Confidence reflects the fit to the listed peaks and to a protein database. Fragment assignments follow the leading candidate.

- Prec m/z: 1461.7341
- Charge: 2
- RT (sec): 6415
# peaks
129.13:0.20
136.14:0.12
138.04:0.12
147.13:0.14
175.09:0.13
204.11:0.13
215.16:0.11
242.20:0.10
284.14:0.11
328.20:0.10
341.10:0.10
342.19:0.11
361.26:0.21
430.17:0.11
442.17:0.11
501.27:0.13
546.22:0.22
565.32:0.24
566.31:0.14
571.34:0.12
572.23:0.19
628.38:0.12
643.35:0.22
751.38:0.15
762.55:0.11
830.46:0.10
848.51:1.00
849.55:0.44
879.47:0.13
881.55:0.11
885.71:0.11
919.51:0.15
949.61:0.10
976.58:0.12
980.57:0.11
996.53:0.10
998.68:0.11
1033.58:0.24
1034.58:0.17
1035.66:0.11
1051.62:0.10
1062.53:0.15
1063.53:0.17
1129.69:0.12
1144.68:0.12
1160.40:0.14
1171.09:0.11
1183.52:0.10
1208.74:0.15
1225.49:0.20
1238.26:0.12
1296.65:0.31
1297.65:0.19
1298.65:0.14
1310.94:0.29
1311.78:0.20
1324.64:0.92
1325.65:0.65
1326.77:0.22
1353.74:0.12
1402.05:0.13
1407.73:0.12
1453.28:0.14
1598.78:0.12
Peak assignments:
  147.13 y1 +K
  361.26 y3 +TL
  565.32 y5 +GF
  751.38 y6 +W
  848.51 y7 +P
  919.51 y8 +A
  976.58 y9 +G
  1033.58 y10 +G
  1598.78 y15
  1310.94 y24^2
  546.22 b4
  643.35 b5 +P
  1062.53 b9
  1225.49 b10 +Y
  1324.64 b11 +V
  881.55 b15^2
  129.13 y1-H2O
  242.20 y2-H2O
  830.46 y7-H2O
  1144.68 y11-NH3
  1296.65 a11
  136.14 Imm-Y
  849.55 y7 M+1
  1034.58 y10 M+1
  1325.65 b11 M+1
Leading candidate: [Acetyl]-MESRPGSFQYVPVQLQGGAPWGFTLK 99%
Mods: acetylation on the N-terminus; Formula: C135H200N34O37S; Precursor error: +0.1 ppm; Explained intensity: 57%; Cleavages seen: 15 of 25; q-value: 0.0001; Protein match: Protein Shroom4 (Shroom4, Q1W617); Observed mass: 2921.454 Da; Order not shown by the fragments: M1-E2, S3-R4, G6-Q9, P12-L15, G22-F23, T24-L25

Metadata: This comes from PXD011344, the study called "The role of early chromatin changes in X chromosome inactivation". The sample comes from Mus musculus. Sample conditions: strain: TX1072 female embryonic stem cell line or derived clone; material: embryonic stem cell nuclear extract; extract: anti-FLAG immunoprecipitation, on-bead digest. Proteins were digested with trypsin. MS2 spectra: HCD, acquired on Orbitrap Fusion. The fragment scans are low resolution (about ±0.5 m/z).